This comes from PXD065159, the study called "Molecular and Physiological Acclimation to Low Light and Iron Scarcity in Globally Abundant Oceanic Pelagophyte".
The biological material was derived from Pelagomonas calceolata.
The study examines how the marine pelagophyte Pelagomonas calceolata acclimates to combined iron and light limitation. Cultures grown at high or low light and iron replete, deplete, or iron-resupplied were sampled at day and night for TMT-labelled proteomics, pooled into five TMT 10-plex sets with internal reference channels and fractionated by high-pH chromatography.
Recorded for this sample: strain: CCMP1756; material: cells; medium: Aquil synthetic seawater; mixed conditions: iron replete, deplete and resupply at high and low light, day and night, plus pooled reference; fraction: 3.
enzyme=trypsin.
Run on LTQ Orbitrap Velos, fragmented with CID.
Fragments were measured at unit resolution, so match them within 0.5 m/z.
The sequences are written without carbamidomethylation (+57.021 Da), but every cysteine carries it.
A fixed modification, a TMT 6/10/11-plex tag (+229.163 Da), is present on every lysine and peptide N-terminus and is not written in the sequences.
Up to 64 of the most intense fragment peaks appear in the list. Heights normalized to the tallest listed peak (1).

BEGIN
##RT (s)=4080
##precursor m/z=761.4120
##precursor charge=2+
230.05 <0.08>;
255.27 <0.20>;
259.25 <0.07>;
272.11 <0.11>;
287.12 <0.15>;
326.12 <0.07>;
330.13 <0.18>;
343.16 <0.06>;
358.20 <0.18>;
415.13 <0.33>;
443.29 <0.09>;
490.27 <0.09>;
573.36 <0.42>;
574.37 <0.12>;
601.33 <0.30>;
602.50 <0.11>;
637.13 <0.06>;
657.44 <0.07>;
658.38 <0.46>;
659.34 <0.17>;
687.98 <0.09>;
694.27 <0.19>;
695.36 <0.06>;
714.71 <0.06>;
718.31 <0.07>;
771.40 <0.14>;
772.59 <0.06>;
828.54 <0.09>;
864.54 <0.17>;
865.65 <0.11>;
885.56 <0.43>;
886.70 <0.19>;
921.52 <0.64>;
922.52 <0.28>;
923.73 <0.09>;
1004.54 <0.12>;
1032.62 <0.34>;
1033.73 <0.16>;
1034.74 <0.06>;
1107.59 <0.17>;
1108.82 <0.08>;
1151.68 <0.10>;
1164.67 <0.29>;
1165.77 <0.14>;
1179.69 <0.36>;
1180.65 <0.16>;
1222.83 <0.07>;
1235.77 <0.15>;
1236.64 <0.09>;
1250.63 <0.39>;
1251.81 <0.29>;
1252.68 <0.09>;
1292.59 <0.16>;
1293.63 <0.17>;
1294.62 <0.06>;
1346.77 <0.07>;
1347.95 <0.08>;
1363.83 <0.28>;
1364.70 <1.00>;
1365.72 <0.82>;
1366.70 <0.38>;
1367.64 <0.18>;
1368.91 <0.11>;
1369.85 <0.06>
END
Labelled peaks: 921.52 y(9), 658.38 b(5), 885.56 b(8), 573.36 a(4), 1250.63 b(11), 1179.69 b(10), 1032.62 b(9), 415.13 b(3), 601.33 b(4), 1251.81 b(11) iso1, 1164.67 y(11), 922.52 y(9) iso1, 886.70 b(8) iso1, 694.27 y(6), 358.20 b(2), 330.13 a(2), 1107.59 y(10), 659.34 b(5) iso1, 864.54 y(8), 1033.73 b(9) iso1, 1180.65 b(10) iso1, 1235.77 y(12), 287.12 b(1), 1165.77 y(11) iso1, 771.40 b(6), 1004.54 a(9), 272.11 y(2), 602.50 b(4) iso1, 865.65 y(8) iso1, 1151.68 a(10), 490.27 y(4), 828.54 b(7), 1236.64 y(12) iso1, 1347.95 b(12), 326.12 y(3)-NH3, 259.25 a(1), 1222.83 a(11), 695.36 y(6) iso1, 343.16 y(3), 772.59 b(6) iso1, 637.13 y(5)
Top hit: GAGWGLGGFFAPR [confident]
Monoisotopic mass: 1520.8091 Da; Mass error: +0.2 ppm; Matched intensity: 65%; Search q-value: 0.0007; Neutral mass: 1520.809 Da; Stretches of unproven order: none